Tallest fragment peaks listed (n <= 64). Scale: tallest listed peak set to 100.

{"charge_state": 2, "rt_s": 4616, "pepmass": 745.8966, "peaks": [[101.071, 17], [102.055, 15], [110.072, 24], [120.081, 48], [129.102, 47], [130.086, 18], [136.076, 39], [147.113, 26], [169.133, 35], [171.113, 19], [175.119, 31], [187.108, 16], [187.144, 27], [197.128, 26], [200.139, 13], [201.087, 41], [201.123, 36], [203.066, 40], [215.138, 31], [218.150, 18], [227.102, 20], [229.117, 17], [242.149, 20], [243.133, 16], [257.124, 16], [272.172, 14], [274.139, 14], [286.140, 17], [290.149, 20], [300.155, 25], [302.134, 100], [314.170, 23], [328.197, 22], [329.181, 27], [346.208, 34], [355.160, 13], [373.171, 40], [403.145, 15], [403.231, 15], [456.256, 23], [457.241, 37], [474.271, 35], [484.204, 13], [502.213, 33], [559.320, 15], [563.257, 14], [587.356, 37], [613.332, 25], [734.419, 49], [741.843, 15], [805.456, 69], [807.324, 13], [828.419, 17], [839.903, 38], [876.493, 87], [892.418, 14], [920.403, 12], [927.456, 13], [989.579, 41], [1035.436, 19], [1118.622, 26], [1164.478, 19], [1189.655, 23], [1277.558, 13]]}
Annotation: imm Q 101.071 | imm E 102.055 | imm F 120.081 | y1-18 129.102 | y1-17 130.086 | y1 147.113 | internal VA 171.113 | y2-18 200.139 | internal AE 201.087 | y2-17 201.123 | b2 203.066 | internal EL-28 215.138 | y2 218.150 | internal LQ 242.149 | internal EL 243.133 | internal QQ 257.124 | a3 274.139 | internal DVA 286.140 | internal AAF 290.149 | internal VAE 300.155 | b3 302.134 | internal AEL 314.170 | y3-18 328.197 | y3-17 329.181 | y3 346.208 | b4-18 355.160 | b4 373.171 | y7^2 403.231 | y4-18 456.256 | y4-17 457.241 | y4 474.271 | b5-18 484.204 | b5 502.213 | y5 587.356 | y6 734.419 | y7 805.456 | y8 876.493 | y9 989.579 | y10 1118.622 | y11 1189.655
Plausible peptides:
* SDVAELAAFLQQAK, 99%
Monoisotopic mass: 1489.7777 Da
Backbone bonds with an ion: 12 of 13
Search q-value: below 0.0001
Species: Drosophila melanogaster
Observed mass: 1489.779 Da
Order not fixed by the main ion series: S1-D2

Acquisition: The sample was obtained from Drosophila melanogaster. The protein sample was treated with trypsin for digestion. Instrument: Q Exactive, HCD.